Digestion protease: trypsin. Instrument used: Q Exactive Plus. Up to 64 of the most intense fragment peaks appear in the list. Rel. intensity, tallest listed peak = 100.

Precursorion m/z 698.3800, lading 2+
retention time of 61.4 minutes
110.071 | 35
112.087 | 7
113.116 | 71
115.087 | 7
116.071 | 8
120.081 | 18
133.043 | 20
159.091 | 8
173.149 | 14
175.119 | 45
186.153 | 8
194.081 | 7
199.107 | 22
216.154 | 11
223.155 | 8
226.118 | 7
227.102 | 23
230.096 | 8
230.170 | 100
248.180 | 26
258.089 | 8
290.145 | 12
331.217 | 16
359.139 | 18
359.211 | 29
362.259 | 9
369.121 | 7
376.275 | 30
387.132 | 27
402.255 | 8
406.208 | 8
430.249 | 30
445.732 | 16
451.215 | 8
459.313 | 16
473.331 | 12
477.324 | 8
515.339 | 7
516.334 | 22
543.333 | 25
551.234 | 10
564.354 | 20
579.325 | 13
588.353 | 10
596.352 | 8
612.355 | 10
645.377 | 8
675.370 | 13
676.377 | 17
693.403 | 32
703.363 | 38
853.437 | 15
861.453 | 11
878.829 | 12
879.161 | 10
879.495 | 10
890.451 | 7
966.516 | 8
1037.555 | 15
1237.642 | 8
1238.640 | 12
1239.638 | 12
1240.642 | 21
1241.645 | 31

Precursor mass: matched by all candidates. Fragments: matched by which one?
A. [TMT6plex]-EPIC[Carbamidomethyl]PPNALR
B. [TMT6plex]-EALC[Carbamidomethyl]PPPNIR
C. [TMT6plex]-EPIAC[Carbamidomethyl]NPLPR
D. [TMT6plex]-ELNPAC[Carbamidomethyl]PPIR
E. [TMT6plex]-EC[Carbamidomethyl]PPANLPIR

B, namely [TMT6plex]-EALC[Carbamidomethyl]PPPNIR. The b and y ion matches total 3 for A, 10 for B, 4 for C, 3 for D and 3 for E.

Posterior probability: 90%
Marked peaks: [(112.087, "R-NH3 immonium"), (133.043, "C(cam) immonium"), (175.119, "y1+"), (230.170, "intact tag"), (331.217, "a1+"), (359.211, "b1+"), (402.255, "a2+"), (406.208, "int(PPPN)"), (430.249, "b2+"), (515.339, "a3+"), (543.333, "b3+"), (579.325, "y5-NH3+"), (596.352, "y5+"), (675.370, "a4+"), (676.377, "y6-NH3+"), (693.403, "y6+"), (703.363, "b4+"), (853.437, "y7+"), (966.516, "y8+"), (1037.555, "y9+")]